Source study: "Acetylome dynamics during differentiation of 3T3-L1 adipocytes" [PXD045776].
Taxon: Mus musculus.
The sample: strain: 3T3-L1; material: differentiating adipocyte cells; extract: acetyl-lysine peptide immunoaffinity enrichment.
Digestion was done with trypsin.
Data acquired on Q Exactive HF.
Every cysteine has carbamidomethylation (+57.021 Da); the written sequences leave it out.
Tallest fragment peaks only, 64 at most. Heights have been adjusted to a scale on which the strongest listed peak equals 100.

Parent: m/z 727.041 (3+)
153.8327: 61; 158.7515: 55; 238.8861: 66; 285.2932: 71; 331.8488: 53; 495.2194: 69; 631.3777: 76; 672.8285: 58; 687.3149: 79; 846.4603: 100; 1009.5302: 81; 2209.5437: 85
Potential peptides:
#1 NMAEQIIQEIYSQVQSK[Acetyl]K (prob. 0.50)
#2 NMAEQIIQEIYSQVQSKK[Acetyl] (prob. 0.10)
The doubt is over which residue is modified.
Precursor neutral mass: 2178.101 Da
Annotated peaks, assuming the first: 631.3777 = y5, 846.4603 = y7, 1009.5302 = y8, 687.3149 = b6